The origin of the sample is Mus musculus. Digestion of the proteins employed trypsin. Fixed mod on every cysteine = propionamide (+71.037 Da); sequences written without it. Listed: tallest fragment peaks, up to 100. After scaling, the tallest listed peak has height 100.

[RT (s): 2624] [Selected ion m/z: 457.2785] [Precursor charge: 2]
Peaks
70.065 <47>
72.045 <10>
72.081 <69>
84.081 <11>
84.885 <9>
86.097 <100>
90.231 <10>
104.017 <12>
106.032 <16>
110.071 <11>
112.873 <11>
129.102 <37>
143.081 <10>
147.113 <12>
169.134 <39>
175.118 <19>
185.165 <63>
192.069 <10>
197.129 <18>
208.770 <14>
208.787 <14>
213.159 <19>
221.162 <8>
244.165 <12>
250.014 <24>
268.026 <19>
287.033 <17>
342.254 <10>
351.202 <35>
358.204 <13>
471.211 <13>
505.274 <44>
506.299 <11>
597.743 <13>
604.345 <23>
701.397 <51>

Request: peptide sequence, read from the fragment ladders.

At charge 2+, a precursor m/z of 457.2785 gives a neutral mass of 912.542 Da.

y series from the C-terminal end, starting value H2O + H+ (19.018):
y1 147.113: +128.095 = K
y2 244.165: +97.052 = P
y? 358.204: +114.039 = tentatively N, or G + G
y? 505.274: +147.070 = F
y? 604.345: +99.071 = V
y? 701.397: +97.052 = P
What is left from the last y ion to MH+: 212.15 = maybe L/I + V; order not shown

Putting the steps together: <212.15>PVF<114.039>PK. This is not a full sequence.

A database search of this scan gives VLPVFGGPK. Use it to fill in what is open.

212.15 Da is VL, whose residues add up to 212.152.
114.039 Da is GG, whose residues add up to 114.043.
Peptide mass: 912.543 Da (calculated).

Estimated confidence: 99%
Matched peaks: 70.07 = immonium P, 72.08 = immonium V, 84.08 = immonium K-NH3, 86.10 = immonium L/I, 129.10 = y1-H2O, 147.11 = y1, 169.13 = internal-PV-CO, 185.17 = a2, 197.13 = internal-PV, 213.16 = b2, 244.17 = y2, 351.20 = y7++, 358.20 = y4, 505.27 = y5, 604.35 = y6, 701.40 = y7